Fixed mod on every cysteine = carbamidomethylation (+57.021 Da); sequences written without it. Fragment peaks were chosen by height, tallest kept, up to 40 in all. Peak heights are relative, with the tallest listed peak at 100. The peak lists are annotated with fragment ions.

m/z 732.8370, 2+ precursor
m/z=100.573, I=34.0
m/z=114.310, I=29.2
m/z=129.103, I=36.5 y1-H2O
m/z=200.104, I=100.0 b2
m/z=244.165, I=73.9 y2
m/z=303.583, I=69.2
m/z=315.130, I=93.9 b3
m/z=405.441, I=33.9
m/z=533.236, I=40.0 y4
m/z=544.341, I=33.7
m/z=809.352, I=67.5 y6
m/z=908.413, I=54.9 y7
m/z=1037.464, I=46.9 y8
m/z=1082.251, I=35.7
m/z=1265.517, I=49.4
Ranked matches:
- AQDLEVFECEPK (almost certain)
Elemental formula: C63H97N15O23S; Monoisotopic mass: 1463.6602 Da; Precursor error: -0.5 ppm; Explained intensity: 64%; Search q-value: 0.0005; Species: Anncaliia algerae; Measured neutral mass: 1463.659 Da; Order not fixed by the main ion series: A1-Q2, F7-E8, C9-E10, P11-K12

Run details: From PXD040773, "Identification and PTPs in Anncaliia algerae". The sample was obtained from Anncaliia algerae. Protease: trypsin. MS2 spectra: HCD, acquired on Q Exactive HF.